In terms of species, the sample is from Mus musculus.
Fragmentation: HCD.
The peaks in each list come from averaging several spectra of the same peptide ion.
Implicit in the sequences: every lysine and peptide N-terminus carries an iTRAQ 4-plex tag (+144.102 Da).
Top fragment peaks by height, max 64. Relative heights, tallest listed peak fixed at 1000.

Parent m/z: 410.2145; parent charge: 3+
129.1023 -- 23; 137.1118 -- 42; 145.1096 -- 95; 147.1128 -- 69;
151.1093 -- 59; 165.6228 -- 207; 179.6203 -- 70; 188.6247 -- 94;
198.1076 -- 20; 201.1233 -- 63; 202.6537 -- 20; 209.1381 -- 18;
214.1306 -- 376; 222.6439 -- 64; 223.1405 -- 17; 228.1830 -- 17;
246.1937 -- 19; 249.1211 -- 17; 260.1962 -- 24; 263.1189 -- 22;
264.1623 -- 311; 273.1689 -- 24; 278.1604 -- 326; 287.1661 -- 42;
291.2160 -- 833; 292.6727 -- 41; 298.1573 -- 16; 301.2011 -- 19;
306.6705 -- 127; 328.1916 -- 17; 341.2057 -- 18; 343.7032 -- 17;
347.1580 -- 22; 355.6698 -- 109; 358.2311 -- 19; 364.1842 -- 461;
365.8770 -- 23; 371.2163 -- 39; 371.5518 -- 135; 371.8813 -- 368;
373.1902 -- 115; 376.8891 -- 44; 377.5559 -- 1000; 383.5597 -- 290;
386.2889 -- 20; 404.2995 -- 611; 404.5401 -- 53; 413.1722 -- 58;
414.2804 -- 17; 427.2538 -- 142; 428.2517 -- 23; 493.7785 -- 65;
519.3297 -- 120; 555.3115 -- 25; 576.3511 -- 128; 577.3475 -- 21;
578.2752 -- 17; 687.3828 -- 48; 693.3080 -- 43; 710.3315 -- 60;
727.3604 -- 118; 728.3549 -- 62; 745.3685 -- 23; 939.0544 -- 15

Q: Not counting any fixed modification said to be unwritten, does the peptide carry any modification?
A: Yes. Reportable: phosphorylation on S3.

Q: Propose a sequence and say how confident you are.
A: RGS[Phospho]QGDIK [0.99]

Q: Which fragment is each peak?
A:
- 377.5559: parent-98(3+)
- 291.2160: y1
- 404.2995: y2
- 364.1842: b6-98(2+)
- 214.1306: b3-98(2+)
- 278.1604: b4-98(2+)
- 427.2538: b3-98
- 576.3511: y4
- 306.6705: b5-98(2+)
- 519.3297: y3
- 727.3604: b6-98
- 145.1096: cleaved tag
- 179.6203: b2(2+)
- 728.3549: b6-98 isotope
- 151.1093: b1(2+)
- 413.1722: b6(2+)
- 404.5401: parent-17(3+)
- 687.3828: y5-17
- 555.3115: b4-98
- 428.2517: b3-98 isotope
- 263.1189: b3(2+)
- 577.3475: y4 isotope
- 386.2889: y2-18
- 202.6537: y2(2+)
- 358.2311: b2
- 341.2057: b2-17
- 343.7032: y5-18(2+)

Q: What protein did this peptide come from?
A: PDZ and LIM domain protein 5 (Pdlim5, Q8CI51), residues 226 to 233.

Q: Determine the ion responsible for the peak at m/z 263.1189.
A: The annotation at m/z 263.1189 is b3(2+), which stands for the first 3 residues (RGS), charge 2+.

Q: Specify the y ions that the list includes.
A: y1, y2, y3 and y4.

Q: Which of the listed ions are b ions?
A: b1, b2, b3 and b6.